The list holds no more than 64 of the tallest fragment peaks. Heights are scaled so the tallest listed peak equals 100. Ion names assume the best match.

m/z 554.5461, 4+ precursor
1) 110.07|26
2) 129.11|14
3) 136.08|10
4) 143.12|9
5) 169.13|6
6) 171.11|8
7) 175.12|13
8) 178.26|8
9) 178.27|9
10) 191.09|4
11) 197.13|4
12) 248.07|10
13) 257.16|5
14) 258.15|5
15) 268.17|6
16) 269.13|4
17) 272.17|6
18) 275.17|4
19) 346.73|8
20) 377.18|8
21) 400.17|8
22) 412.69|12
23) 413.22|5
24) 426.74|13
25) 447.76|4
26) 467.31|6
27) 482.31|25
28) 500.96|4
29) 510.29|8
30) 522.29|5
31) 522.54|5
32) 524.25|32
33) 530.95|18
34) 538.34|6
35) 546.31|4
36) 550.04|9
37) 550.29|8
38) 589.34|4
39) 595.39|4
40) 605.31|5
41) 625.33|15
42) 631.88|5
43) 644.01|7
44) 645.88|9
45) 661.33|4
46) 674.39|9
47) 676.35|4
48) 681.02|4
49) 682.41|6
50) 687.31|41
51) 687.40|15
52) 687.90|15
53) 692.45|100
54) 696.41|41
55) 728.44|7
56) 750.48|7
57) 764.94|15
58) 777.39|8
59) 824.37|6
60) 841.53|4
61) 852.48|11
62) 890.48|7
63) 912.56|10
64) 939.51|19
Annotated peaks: 110.07 imm. H; 136.08 imm. Y; 169.13 internal PV-CO; 175.12 y1; 197.13 internal PV; 269.13 b2-NH3; 377.18 y3; 412.69 y6²⁺; 447.76 b7²⁺; 510.29 b13³⁺; 522.29 y17⁴⁺; 522.54 y17⁴⁺ iso1; 524.25 y4; 530.95 y13³⁺; 550.04 p-H2O⁴⁺; 550.29 p-NH3⁴⁺; 589.34 b10²⁺; 625.33 b5; 644.01 y16³⁺; 645.88 b11²⁺; 661.33 y11²⁺; 681.02 b17³⁺; 687.31 y5; 687.40 b12-H2O²⁺; 687.90 b12-H2O²⁺ iso1; 696.41 b12²⁺; 764.94 b13²⁺; 824.37 y6
Peptide candidates:
1. ERPIEIRPVSLTHYFSDR: firm, 99%
Molecular formula: C99H155N29O29 | Calculated monoisotopic mass: 2214.1546 Da | From protein: Acyl-CoA thioesterase 2 (tesB, Q2K366) | Residues: 161-178 | Species: Rhizobium etli | Observed mass: 2214.155 Da | Stretches of unproven order: P3-E5, I6-R7, P8-S10, S16-D17
Likely interfering peptide: GLSC[+57.0215]PLPLPR (2+), giving 171.11 b2; 258.15 b3; 272.17 y2; 482.31 y4; 595.39 y5; 692.45 y6; 852.48 y7; 939.51 y8

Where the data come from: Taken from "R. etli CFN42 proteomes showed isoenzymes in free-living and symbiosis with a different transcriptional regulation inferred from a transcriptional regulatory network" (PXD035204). The sample under study is from Rhizobium etli CFN 42. Sample details: strain: CFN42; material: free-living cells; setting: free-living culture; time: 6 h growth; medium: minimal medium with ammonium chloride and succinate. Proteolytic enzyme: trypsin. Note that the data were acquired on LTQ with HCD fragmentation.